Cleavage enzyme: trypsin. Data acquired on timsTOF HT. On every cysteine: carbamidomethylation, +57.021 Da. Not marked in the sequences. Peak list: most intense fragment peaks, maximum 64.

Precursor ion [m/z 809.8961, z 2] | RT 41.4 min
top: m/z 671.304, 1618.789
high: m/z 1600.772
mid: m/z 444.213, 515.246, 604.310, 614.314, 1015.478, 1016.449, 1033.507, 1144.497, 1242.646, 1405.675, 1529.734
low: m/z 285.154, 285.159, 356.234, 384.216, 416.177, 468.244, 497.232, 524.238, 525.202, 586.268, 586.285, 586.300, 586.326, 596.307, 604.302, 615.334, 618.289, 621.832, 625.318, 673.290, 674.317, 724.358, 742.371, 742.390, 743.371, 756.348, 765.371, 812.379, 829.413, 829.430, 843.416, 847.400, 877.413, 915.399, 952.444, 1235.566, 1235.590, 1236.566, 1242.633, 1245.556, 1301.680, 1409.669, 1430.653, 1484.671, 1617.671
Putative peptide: VNAVGYGESRPVADNA
Confidence: very strong, 99%
Modified residues: none
Molecular formula: C68H107N21O25
Mass error: +1.8 ppm
Matched intensity: 34%
Bond coverage: 8 of 15
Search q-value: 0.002
Neutral mass: 1617.778 Da
Interpreted peaks:
* 1618.789 = parent
* 1405.675 = y14
* 1015.478 = y10
* 1529.734 = b15
* 1033.507 = b10
* 604.310 = b6
* 586.285 = y6
* 765.371 = b15 2+
* 829.413 = y8
* 1236.566 = y12 isotope
* 1235.566 = y12
* 285.154 = b3
* 618.289 = y12 2+
* 742.390 = y7
* 812.379 = y8-NH3
* 586.300 = b6-H2O
* 877.413 = b9